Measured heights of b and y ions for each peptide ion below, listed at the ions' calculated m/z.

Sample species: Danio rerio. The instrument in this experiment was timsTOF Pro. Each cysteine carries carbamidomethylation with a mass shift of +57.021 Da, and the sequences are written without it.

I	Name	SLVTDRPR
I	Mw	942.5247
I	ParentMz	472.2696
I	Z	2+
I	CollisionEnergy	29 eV
#m/e|norm. int.|ion
201.123|336|b(2)
272.172|534|y(2)
300.192|233|b(3)
401.239|422|b(4)
428.273|542|y(3)
516.266|190|b(5)
543.300|370|y(4)
644.347|999|y(5)
672.367|310|b(6)
743.416|491|y(6)
769.420|77|b(7)
856.500|95|y(7)

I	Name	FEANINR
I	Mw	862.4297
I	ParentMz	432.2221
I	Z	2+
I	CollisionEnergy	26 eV
#m/e|norm. int.|ion
277.118|298|b(2)
289.162|93|y(2)
348.155|143|b(3)
402.246|434|y(3)
462.198|197|b(4)
516.289|410|y(4)
575.282|39|b(5)
587.326|999|y(5)
716.369|383|y(6)

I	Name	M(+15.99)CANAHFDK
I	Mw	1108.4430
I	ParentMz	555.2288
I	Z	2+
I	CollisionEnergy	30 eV
#m/e|norm. int.|ion
262.140|51|y(2)
308.073|163|b(2)
379.110|242|b(3)
409.208|679|y(3)
493.153|186|b(4)
546.267|279|y(4)
564.190|349|b(5)
617.304|283|y(5)
701.249|279|b(6)
731.347|274|y(6)
802.384|999|y(7)
848.318|51|b(7)
962.415|437|y(8)
963.345|195|b(8)

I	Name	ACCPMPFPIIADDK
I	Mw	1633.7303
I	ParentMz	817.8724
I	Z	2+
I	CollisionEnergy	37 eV
#m/e|norm. int.|ion
232.075|490|b(2)
377.167|362|y(3)
392.106|509|b(3)
448.204|490|y(4)
489.158|607|b(4)
561.288|206|y(5)
620.199|519|b(5)
717.252|411|b(6)
771.425|999|y(7)
864.320|245|b(7)
918.493|294|y(8)
1015.546|235|y(9)
1146.586|294|y(10)
1187.541|235|b(10)
1243.639|372|y(11)
1403.670|98|y(12)

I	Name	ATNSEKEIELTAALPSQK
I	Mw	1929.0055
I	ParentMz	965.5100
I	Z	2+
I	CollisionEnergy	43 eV
#m/e|norm. int.|ion
275.171|21|y(2)
287.135|48|b(3)
362.203|46|y(3)
374.167|107|b(4)
459.256|999|y(4)
503.210|102|b(5)
572.340|120|y(5)
631.305|55|b(6)
643.377|113|y(6)
714.414|150|y(7)
760.347|225|b(7)
815.462|146|y(8)
873.431|179|b(8)
928.546|120|y(9)
1002.474|103|b(9)
1057.589|195|y(10)
1115.558|79|b(10)
1170.673|76|y(11)
1216.606|54|b(11)
1287.643|27|b(12)
1299.715|92|y(12)
1358.680|59|b(13)
1427.810|27|y(13)
1471.764|124|b(14)
1556.853|10|y(14)
1568.817|24|b(15)
1643.885|15|y(15)
1655.849|4|b(16)

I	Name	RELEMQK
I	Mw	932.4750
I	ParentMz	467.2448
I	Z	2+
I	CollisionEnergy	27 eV
#m/e|norm. int.|ion
275.171|87|y(2)
286.151|29|b(2)
399.235|163|b(3)
406.212|82|y(3)
528.278|999|b(4)
648.339|16|y(5)
659.318|464|b(5)
777.381|28|y(6)
787.377|133|b(6)

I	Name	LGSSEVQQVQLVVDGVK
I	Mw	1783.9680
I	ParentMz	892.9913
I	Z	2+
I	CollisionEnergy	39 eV
#m/e|norm. int.|ion
246.181|35|y(2)
258.145|78|b(3)
303.203|95|y(3)
345.177|70|b(4)
418.230|495|y(4)
474.219|109|b(5)
517.298|187|y(5)
573.288|716|b(6)
616.366|339|y(6)
701.346|54|b(7)
729.451|302|y(7)
829.405|35|b(8)
857.509|999|y(8)
928.473|65|b(9)
956.578|501|y(9)
1056.532|82|b(10)
1084.636|107|y(10)
1169.616|99|b(11)
1212.695|122|y(11)
1268.684|79|b(12)
1311.763|200|y(12)
1367.753|24|b(13)
1440.806|43|y(13)
1482.780|44|b(14)
1527.838|11|y(14)
1614.870|54|y(15)
1671.891|26|y(16)

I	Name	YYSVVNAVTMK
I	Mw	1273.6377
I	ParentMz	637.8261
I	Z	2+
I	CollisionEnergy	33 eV
#m/e|norm. int.|ion
278.153|63|y(2)
327.134|524|b(2)
379.201|637|y(3)
414.166|408|b(3)
478.269|272|y(4)
513.234|199|b(4)
549.307|222|y(5)
612.303|70|b(5)
663.349|246|y(6)
726.346|83|b(6)
762.418|584|y(7)
797.383|129|b(7)
861.486|279|y(8)
896.451|120|b(8)
948.518|999|y(9)
1111.582|183|y(10)